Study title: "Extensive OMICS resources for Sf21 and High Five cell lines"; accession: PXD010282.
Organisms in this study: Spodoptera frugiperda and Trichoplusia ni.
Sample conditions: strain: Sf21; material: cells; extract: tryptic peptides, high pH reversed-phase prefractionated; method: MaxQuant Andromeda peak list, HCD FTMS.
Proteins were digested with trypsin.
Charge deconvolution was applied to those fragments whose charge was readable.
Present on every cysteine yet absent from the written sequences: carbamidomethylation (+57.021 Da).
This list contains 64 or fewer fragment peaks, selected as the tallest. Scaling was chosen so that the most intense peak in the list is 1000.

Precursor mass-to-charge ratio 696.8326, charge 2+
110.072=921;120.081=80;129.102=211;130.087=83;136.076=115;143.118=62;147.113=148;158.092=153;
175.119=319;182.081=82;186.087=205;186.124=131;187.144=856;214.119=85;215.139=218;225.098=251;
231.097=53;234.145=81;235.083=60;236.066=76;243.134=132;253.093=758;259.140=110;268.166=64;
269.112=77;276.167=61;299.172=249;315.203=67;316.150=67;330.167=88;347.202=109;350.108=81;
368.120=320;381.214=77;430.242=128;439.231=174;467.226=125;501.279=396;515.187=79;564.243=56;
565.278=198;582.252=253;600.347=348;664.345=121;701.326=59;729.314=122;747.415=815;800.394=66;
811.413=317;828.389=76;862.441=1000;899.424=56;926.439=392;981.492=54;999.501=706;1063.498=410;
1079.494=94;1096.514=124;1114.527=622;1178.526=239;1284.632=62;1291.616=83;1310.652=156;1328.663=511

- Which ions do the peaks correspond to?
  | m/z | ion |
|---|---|
| 175.119 | y1 +R |
| 276.167 | y2 +T |
| 347.202 | y3 +A |
| 565.278 | y5 +AM(ox) |
| 664.345 | y6 +V |
| 811.413 | y7 +F |
| 926.439 | y8 +D |
| 1063.498 | y9 +H |
| 1178.526 | y10 +D |
| 1291.616 | y11 +L |
| 215.139 | b2 +TL |
| 330.167 | b3 +D |
| 467.226 | b4 +H |
| 582.252 | b5 +D |
| 729.314 | b6 +F |
| 828.389 | b7 +V |
| 899.424 | b8 +A |
| 158.092 | y1-NH3 |
| 259.140 | y2-NH3 |
| 430.242 | y4-CH4SO |
| 501.279 | y5-CH4SO |
| 600.347 | y6-CH4SO |
| 747.415 | y7-CH4SO |
| 862.441 | y8-CH4SO |
| 999.501 | y9-CH4SO |
| 1114.527 | y10-CH4SO |
| 564.243 | b5-H2O |
| 187.144 | a2 |
| 439.231 | a4 |
| 701.326 | a6 |
| 800.394 | a7 |
| 368.120 | internal DHD |
| 515.187 | internal DHDF |
| 110.072 | immonium H |
| 120.081 | immonium F |

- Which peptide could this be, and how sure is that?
  TLDHDFVAM(ox)ATR
Probability correct: 0.99
Other contenders: nothing close

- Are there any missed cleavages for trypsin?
  None.

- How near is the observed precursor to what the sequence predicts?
  The calculated m/z comes out at 696.8325, for an error of +0.2 ppm.

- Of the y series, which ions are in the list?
  y1, y2, y3, y5, y6, y7, y8, y9, y10 and y11.

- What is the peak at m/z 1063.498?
  Assignment for m/z 1063.498: y9, i.e. the last 9 residues (HDFVAMATR), charge 1+.